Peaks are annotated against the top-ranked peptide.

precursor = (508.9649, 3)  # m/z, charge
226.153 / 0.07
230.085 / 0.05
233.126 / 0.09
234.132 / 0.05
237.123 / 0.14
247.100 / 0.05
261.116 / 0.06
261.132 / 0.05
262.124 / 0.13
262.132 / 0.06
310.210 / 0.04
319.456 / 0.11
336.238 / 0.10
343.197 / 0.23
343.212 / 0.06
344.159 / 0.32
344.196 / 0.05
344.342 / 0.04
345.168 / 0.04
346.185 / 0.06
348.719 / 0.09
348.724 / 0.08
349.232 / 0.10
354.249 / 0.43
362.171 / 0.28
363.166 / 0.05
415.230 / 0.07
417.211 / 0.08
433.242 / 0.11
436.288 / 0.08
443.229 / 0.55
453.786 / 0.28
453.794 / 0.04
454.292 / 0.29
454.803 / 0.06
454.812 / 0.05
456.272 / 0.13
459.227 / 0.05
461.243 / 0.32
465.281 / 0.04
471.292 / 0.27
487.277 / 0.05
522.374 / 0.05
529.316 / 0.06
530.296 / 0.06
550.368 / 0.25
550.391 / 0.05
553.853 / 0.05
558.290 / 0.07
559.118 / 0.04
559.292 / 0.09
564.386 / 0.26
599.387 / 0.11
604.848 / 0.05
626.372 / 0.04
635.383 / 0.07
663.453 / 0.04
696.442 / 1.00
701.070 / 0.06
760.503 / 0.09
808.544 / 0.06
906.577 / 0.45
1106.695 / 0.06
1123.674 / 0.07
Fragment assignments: 343.197 is y3+ | 471.292 is y4+ | 599.387 is y5+ | 696.442 is y6+ | 348.724 is y6++ | 906.577 is y8+ | 453.794 is y8++ | 1106.695 is y10+ | 553.853 is y10++ | 635.383 is y11++ | 456.272 is y12+++ | 626.372 is y11-H2O++ | 344.159 is int. PYT-H2O | 354.249 is int. PKK | 362.171 is int. PYT | 461.243 is int. PYTV | 550.368 is int. PKKPV | 558.290 is int. PYTVP | 564.386 is int. PLPKK
Shortlist:
1. SAPYTVPLPKKPVQ, almost certain, 99%
Chemical formula: C72H117N17O19 | Mass error: +1.1 ppm | Bond coverage: 8 of 13 | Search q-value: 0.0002 | From protein: MICOS complex subunit Mic60 (Immt, Q8CAQ8) | Protein's organism: Mus musculus

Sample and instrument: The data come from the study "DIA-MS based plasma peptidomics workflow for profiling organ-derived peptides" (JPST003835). The sample under study is from Mus musculus. Sample details: material: kidney; extract: endogenous peptide extract. Proteolytic digestion was not part of the sample preparation. Instrument used: timsTOF HT.